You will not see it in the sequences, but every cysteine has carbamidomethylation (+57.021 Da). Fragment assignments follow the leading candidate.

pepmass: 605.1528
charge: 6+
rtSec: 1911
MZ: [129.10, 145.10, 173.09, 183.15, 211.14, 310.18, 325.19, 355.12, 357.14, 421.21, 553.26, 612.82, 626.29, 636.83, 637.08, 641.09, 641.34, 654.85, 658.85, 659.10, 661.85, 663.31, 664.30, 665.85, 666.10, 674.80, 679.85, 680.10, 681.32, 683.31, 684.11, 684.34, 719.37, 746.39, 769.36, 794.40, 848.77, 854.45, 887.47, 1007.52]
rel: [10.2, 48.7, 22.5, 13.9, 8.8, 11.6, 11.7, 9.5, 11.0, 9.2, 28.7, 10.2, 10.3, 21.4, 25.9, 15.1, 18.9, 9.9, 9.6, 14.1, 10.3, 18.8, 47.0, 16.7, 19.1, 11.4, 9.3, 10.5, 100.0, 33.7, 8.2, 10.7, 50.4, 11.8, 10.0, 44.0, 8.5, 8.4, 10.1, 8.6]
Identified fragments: y2 at 310.18; y4 at 553.26; y5 at 681.32; y6 at 794.40; y8 at 1007.52; b2 at 173.09; b14++ at 769.36; y1-H2O at 129.10; y3-NH3 at 421.21; y5-H2O at 663.31; y5-NH3 at 664.30; a2 at 145.10; internal PL-CO at 183.15; internal PL at 211.14; internal PLN at 325.19
Matches:
1. TAPNSNKTHTEQNNPPKPQKPVPLNVLQDQYK: good
Theoretical neutral mass: 3624.8649 Da; Precursor error: +2.3 ppm; Bond coverage: 7 of 31

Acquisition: The sample analysed here came from Saccharomyces cerevisiae. Sample conditions: material: purified SWI/SNF complex bound to nucleosomes; treatment: BS3 crosslinking; dose: 115 uM BS3; time: 2 h crosslinking. Peptides were generated by digestion with trypsin. Tandem mass spectra were obtained on LTQ Orbitrap Elite by means of HCD fragmentation.